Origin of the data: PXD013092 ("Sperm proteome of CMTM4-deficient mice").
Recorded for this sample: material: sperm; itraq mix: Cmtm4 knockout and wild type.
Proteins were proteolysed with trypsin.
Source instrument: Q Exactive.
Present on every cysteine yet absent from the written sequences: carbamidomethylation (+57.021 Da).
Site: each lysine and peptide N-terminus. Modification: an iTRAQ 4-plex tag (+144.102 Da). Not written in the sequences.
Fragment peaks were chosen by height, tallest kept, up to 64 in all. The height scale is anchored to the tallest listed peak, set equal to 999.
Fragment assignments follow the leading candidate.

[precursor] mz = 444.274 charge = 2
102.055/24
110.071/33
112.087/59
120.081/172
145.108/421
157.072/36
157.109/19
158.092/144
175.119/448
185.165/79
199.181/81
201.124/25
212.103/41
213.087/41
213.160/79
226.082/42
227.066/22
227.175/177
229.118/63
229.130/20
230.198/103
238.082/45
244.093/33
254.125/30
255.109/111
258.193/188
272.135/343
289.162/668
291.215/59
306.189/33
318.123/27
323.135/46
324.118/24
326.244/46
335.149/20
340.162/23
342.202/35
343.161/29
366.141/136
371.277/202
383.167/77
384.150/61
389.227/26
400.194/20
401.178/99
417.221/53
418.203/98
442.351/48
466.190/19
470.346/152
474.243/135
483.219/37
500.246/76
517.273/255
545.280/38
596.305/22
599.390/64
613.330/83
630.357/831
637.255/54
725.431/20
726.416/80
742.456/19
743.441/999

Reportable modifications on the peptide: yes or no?
No reportable modification.

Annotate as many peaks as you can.
y(6) 630.357, y(3) 289.162, y(1) 175.119, intact tag 145.108, y(3)-NH3 272.135, y(5) 517.273, b(2) 371.277, b(1) 258.193, b(3) 470.346, y(1)-NH3 158.092, a(1) 230.198, y(4)-NH3 401.178, y(4) 418.203, y(6)-NH3 613.330, int(LV-CO) 185.165, int(LV) 213.160, y(5)-NH3 500.246, b(4) 599.390, int(VE) 229.118, immonium R-NH3 112.087, a(3) 442.351, int(EGG-H2O) 226.082, int(LVE) 342.202, int(EGG) 244.093, int(VEGG) 343.161, int(VE-CO) 201.124, immonium E 102.055, y(4)-H2O 400.194, y(1)-H2O 157.109

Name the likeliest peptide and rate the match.
#1 LLVEGGR: 0.98

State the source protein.
Alkaline phosphatase, tissue-nonspecific isozyme (Alpl, P09242), residues 329 to 335 (other genes whose proteins hold it: 1).

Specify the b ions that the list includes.
b1, b2, b3 and b4.

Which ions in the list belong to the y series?
y1, y3, y4, y5 and y6.